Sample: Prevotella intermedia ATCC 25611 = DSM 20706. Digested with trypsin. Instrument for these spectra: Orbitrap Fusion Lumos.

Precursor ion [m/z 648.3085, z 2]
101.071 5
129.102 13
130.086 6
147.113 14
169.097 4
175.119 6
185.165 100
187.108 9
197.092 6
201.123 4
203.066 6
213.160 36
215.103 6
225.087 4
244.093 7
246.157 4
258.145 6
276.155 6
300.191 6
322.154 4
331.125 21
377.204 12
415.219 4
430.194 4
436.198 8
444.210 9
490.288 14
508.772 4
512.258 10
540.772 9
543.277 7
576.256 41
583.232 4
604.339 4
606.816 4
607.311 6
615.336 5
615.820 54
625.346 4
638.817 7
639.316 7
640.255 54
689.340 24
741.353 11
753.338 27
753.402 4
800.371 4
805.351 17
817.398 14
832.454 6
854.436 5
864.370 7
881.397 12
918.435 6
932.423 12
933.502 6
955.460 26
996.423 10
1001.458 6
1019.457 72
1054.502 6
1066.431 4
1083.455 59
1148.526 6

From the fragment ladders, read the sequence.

The precursor sits at m/z 648.3085 with charge 2+, so the neutral mass is 1294.602 Da.

With water plus a proton (19.018) as the starting point, the y ladder from the C-terminus reads:
y1 175.119: +156.101 = R
y2 322.154: +147.035 = M(+15.99)
y3 436.198: +114.044 = N
y4 583.232: +147.034 = M(+15.99)
y5 640.255: +57.023 = G
y6 753.338: +113.083 = L/I
y7 881.397: +128.059 = Q
y8 996.423: +115.026 = D
y9 1083.455: +87.032 = S
Spacing between the final y ion and MH+: 212.15 = perhaps L/I + V (order unknown)

b series, N-terminal end first, starting from the mass of a proton (1.007):
b2 213.160: +212.153 = perhaps L/I + V (order unknown)
b3 300.191: +87.031 = S
b4 415.219: +115.028 = D
b5 543.277: +128.058 = Q

Together the steps give <gap 212.153>SDQLGM[+15.9949]NM[+15.9949]R, with each open stretch written as its mass. Read L as L or I.

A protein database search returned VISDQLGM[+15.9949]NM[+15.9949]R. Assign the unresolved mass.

- VI: calculated 212.152, observed 212.153
The peptide's calculated mass is 1294.601 Da.

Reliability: 99%
Labelled peaks: 101.071: imm Q, 175.119: y1, 185.165: a2, 213.160: b2, 300.191: b3, 322.154: y2, 331.125: internal SDQ, 415.219: b4, 436.198: y3, 444.210: internal ISDQ, 543.277: b5, 576.256: y5-CH4SO, 583.232: y4, 640.255: y5, 689.340: y6-CH4SO, 753.338: y6, 817.398: y7-CH4SO, 864.370: y7-NH3, 881.397: y7, 932.423: y8-CH4SO, 996.423: y8, 1019.457: y9-CH4SO, 1066.431: y9-NH3, 1083.455: y9